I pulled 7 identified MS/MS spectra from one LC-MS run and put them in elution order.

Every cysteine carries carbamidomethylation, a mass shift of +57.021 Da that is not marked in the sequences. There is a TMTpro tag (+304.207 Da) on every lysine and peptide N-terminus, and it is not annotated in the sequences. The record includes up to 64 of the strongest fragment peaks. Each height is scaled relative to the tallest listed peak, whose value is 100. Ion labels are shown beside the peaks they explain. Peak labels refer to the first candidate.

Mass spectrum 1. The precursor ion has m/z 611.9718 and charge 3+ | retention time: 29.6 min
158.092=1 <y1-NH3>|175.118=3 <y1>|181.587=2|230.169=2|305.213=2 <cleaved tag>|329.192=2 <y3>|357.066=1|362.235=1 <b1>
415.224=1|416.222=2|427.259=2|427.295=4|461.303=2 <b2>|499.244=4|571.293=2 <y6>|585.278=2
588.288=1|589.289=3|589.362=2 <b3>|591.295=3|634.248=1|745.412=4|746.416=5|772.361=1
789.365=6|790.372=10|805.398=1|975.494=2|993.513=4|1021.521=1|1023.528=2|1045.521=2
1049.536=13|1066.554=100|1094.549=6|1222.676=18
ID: GVQAGNSDTEGGQPGR - probable
Mods: only the fixed ones
Calculated monoisotopic mass: 1832.8938 Da

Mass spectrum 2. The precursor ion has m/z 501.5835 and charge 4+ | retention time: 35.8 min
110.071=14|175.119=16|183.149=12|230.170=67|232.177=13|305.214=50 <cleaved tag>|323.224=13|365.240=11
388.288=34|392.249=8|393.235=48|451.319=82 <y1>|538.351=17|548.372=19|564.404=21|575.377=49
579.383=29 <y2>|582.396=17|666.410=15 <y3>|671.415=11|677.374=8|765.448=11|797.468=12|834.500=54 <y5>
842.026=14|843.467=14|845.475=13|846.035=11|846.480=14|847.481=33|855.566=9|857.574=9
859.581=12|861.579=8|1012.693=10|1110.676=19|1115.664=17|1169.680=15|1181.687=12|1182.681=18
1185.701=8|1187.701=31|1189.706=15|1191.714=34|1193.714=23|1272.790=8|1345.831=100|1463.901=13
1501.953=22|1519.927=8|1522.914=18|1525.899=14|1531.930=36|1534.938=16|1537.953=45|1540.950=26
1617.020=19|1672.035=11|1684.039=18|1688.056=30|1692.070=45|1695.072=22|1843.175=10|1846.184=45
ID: KKPASQK - probable
Mods: only the fixed ones
Calculated monoisotopic mass: 2002.3045 Da

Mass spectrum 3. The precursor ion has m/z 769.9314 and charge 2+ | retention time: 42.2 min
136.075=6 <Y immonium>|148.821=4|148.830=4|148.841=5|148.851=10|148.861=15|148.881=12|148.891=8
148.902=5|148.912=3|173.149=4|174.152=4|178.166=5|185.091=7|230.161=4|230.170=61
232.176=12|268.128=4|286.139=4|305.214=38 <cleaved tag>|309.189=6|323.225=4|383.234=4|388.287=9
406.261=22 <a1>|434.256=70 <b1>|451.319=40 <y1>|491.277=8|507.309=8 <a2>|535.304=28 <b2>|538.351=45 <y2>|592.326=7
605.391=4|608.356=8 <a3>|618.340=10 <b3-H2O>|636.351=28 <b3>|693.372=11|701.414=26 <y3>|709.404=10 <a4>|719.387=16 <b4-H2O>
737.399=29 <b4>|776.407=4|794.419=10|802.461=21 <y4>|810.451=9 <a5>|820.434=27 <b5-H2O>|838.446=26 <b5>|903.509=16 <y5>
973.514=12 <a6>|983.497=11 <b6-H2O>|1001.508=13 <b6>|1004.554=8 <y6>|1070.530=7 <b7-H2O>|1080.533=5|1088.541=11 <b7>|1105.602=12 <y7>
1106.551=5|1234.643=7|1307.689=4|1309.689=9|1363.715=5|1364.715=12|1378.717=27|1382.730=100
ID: ETTTTYSK - confident
Mods: only the fixed ones
Calculated monoisotopic mass: 1537.8485 Da

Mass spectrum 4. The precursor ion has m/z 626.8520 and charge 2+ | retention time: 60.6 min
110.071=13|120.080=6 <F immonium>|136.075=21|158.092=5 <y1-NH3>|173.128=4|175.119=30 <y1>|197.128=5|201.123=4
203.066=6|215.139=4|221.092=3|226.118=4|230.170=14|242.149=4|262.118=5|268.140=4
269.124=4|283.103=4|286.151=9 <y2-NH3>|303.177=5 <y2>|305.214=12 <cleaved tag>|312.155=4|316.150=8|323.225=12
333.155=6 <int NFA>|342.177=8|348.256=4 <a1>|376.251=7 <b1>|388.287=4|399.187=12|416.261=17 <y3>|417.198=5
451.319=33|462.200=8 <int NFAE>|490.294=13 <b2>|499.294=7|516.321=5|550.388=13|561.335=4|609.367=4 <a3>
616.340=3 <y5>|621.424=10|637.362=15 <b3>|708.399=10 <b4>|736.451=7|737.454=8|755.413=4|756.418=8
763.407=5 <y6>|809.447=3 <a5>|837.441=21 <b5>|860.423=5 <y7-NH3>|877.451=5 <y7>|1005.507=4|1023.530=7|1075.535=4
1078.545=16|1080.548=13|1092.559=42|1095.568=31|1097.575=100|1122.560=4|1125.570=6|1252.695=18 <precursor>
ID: ANFAEIQR - confident
Mods: only the fixed ones
Calculated monoisotopic mass: 1251.6896 Da

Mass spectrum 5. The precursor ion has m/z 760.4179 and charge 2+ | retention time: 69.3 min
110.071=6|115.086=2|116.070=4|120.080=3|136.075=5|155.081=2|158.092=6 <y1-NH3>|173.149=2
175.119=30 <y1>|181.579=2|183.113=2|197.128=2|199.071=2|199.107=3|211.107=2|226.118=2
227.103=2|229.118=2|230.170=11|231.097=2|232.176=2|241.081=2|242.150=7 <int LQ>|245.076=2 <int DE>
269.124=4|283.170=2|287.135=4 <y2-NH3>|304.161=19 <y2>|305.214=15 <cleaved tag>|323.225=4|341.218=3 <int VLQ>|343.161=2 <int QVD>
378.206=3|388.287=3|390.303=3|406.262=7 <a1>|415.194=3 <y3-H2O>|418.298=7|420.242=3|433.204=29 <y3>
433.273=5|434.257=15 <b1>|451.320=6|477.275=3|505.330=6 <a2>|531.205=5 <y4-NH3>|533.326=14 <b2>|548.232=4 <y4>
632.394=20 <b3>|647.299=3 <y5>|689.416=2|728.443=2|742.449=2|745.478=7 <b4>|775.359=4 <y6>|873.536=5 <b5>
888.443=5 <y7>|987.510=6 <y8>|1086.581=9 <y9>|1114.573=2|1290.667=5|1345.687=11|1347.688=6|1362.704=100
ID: EVVLQVDEER - confident
Mods: only the fixed ones
Calculated monoisotopic mass: 1518.8214 Da

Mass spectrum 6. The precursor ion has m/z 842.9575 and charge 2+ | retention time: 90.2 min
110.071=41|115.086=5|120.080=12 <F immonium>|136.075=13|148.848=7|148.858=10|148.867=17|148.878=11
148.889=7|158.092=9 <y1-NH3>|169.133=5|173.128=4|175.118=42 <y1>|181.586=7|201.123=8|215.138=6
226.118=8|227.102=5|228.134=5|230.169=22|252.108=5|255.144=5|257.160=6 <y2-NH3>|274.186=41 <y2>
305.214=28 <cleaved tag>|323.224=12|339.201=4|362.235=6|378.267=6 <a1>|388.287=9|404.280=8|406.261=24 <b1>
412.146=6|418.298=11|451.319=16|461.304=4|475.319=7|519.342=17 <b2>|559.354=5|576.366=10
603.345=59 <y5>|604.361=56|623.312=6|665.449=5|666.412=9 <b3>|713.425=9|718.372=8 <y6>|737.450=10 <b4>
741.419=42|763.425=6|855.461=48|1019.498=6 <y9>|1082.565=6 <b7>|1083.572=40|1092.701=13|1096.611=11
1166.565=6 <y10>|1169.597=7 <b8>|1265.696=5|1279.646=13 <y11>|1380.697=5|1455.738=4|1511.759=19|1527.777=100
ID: TLFATEDSLEVR - confident
Mods: only the fixed ones
Calculated monoisotopic mass: 1683.9004 Da

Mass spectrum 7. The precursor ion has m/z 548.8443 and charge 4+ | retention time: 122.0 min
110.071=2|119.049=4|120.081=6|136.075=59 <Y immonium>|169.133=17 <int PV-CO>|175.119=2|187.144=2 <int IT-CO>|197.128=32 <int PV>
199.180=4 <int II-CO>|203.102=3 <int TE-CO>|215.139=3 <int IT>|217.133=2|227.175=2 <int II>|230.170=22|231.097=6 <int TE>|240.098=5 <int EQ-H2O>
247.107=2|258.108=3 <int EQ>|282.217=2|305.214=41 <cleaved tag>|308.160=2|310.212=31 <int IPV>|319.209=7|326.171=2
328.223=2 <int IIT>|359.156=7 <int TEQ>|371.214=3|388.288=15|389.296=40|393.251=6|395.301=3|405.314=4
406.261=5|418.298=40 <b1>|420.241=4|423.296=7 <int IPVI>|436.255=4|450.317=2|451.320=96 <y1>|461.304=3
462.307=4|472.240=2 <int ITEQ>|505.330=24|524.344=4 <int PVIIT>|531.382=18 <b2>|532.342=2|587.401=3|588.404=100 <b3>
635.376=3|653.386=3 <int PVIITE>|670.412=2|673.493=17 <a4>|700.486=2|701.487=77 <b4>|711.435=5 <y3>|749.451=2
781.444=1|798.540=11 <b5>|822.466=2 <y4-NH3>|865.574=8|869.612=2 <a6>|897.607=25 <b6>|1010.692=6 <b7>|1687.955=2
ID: ILGIPVIITEQYPK - confident
Mods: only the fixed ones
Calculated monoisotopic mass: 2191.3477 Da

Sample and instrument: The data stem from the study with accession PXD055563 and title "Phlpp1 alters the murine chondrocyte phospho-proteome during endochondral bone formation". Sampled organism(s): Mus musculus. Recorded for this sample: material: chondrocytes; extract: total protein (unenriched); fraction: 01. Digested with trypsin. Run on Orbitrap Fusion Lumos.